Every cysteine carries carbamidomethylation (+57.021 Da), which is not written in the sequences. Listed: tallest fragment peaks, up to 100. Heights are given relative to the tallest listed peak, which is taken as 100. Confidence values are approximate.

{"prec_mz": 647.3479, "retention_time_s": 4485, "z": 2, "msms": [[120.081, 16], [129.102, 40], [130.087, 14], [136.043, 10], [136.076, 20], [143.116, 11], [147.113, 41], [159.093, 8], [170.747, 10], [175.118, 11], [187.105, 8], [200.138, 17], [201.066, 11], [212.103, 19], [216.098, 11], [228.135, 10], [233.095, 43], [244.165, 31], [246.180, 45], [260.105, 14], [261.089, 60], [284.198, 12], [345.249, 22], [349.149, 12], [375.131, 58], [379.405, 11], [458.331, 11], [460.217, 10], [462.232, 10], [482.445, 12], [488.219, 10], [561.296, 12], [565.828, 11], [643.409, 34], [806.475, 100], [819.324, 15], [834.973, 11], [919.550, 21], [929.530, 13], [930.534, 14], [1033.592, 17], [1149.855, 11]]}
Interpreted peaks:
- y1, 147.113
- y2, 246.180
- y3, 345.249
- y4, 458.331
- y6, 643.409
- y7, 806.475
- y8, 919.550
- y9, 1033.592
- b2, 261.089
- b3, 375.131
- b4, 488.219
- y1-H2O, 129.102
- y1-NH3, 130.087
- b7-NH3, 819.324
- a2, 233.095
- a4, 460.217
- internal NI-CO, 200.138
- internal NI, 228.135
- internal ALV, 284.198
- internal YNA, 349.149
- internal IYNA, 462.232
- immonium Y, 136.076
Candidate sequences: {"M[+15.9949]P[+15.9949]NIYNALVVK": "90%"}
Monoisotopic mass: 1292.6799 Da; Precursor mass error: +1.1 ppm; Backbone bonds with an ion: 8 of 10; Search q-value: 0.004; Protein match: ATP synthase subunit beta, chloroplastic (atpB, P19366); Organism: Arabidopsis thaliana; Observed mass: 1292.681 Da; Order not shown by the fragments: M1-P2, N6-A7

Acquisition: Organisms in this study: Physcomitrium patens and Arabidopsis thaliana. Proteolysis: trypsin. Instrument = Q Exactive.